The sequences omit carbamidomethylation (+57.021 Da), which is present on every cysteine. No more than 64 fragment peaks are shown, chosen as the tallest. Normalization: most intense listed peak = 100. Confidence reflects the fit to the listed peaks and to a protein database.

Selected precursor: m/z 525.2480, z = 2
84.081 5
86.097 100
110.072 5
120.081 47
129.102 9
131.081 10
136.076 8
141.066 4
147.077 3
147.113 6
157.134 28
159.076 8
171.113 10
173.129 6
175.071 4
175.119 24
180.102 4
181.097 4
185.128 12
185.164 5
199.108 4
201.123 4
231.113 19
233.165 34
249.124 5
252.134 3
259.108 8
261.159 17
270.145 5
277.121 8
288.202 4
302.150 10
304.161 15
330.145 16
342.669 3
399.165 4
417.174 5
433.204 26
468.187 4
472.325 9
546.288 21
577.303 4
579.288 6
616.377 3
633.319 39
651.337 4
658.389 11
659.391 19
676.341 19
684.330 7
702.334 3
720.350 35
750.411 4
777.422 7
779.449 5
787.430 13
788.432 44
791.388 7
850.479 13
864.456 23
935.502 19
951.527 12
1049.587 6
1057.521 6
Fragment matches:
  175.119 y1 +R
  304.161 y2 +E
  433.204 y3 +E
  546.288 y4 +L
  633.319 y5 +S
  720.350 y6 +S
  791.388 y7 +A
  259.108 b2 +(pyro)-QF
  330.145 b3 +A
  417.174 b4 +S
  399.165 b4-H2O
  231.113 a2
  302.150 a3
  131.081 internal AS-CO
  141.066 internal AS-H2O
  147.077 internal SS-CO
  159.076 internal AS
  173.129 internal SL-CO
  175.071 internal SS
  201.123 internal SL
  86.097 Imm-L/I
  120.081 Imm-F
Candidates:
* (pyro)-QFASSLEER (confidence 0.99)
Monoisotopic mass: 1048.4825 Da | Cleavages seen: 7 of 8 | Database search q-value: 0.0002 | Measured neutral mass: 1048.481 Da | Order taken from the database: Q1-F2

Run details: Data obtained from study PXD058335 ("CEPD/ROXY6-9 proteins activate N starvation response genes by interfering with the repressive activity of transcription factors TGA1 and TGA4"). organism=Arabidopsis thaliana. Conditions of this sample: strain: Col-0; material: root; treatment: biotin 150 µM, 1 h; extract: streptavidin pull-down of biotinylated proteins. Proteins were proteolysed with trypsin. Data were collected on Q Exactive HF. Note that fragments of known charge are reported as if singly charged.